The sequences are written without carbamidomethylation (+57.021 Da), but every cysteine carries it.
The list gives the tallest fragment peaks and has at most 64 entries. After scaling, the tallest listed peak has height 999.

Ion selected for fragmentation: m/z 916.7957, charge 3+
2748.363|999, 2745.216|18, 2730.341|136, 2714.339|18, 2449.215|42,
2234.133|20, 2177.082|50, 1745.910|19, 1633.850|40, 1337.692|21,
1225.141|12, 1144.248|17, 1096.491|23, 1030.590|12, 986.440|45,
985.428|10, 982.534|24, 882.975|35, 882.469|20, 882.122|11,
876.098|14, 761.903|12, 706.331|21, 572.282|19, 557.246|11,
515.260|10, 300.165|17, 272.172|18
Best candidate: LWTNGPIADKLQQGLQPVVDHATCS
Confidence: high
Alternative assignments: none
Modifications: only the fixed ones; Elemental formula: C120H190N34O38S; Mass error: -1.8 ppm; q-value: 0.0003; Protein match: Chymotrypsin-C (CTRC, Q99895); Neutral mass: 2747.365 Da; Stretches of unproven order: L1-W2, T3-N4, P6-Q12, Q13-G14, P17-S25
What each peak is:
272.172 a(2)
300.165 b(2)
515.260 b(4)
557.246 y(10)++
572.282 b(5)
706.331 y(13)++
761.903 b(14)++
882.469 b(16)++
882.975 b(16)++ isotope
985.428 y(9)
1096.491 y(10)-NH3
1337.692 b(12)
1745.910 b(16)-H2O
2177.082 y(20)
2234.133 y(21)
2449.215 y(23)
2748.363 p

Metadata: The proteins had been digested by trypsin.